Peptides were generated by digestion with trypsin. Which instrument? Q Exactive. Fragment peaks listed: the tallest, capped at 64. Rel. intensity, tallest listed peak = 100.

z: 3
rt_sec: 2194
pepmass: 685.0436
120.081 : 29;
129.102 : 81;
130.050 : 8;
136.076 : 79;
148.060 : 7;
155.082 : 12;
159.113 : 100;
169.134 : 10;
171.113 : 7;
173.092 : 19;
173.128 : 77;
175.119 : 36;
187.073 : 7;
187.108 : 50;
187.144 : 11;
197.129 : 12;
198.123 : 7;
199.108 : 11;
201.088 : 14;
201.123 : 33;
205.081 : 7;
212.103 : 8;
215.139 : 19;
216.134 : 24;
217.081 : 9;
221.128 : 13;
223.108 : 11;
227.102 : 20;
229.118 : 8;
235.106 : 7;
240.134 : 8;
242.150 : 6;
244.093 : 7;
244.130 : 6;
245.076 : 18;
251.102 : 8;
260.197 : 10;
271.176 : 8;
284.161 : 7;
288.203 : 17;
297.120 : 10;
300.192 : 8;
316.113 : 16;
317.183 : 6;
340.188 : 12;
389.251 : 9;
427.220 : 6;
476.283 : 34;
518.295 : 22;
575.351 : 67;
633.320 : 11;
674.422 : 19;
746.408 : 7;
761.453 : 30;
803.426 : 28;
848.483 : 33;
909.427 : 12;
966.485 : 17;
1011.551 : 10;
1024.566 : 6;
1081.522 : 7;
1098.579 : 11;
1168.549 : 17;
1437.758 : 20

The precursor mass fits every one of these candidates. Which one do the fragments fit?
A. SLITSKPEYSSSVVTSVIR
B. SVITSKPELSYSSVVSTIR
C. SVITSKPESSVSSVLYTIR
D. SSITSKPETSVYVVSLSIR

SVITSKPELSYSSVVSTIR (B). Totals of matched b and y ions: 5 for A, 13 for B, 6 for C and 4 for D.

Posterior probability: 0.99
Interpreted peaks: y1 (175.119); y2 (288.203); y3 (389.251); y4 (476.283); y5 (575.351); y6 (674.422); y7 (761.453); y8 (848.483); y9 (1011.551); y10 (1098.579); y13 (1437.758); b2 (187.108); b3 (300.192); y2-NH3 (271.176); b10-H2O (1024.566); a2 (159.113); internal-LS-CO (173.128); internal-IT-CO (187.144); internal-IT-H2O (197.129); internal-SK-H2O (198.123); internal-PE-CO (199.108); internal-LS (201.123); internal-IT (215.139); internal-SK (216.134); internal-SY-CO (223.108); internal-PE (227.102); internal-SY (251.102); internal-TSK (317.183); internal-PEL (340.188); internal-PELS (427.220); imm. Y (136.076)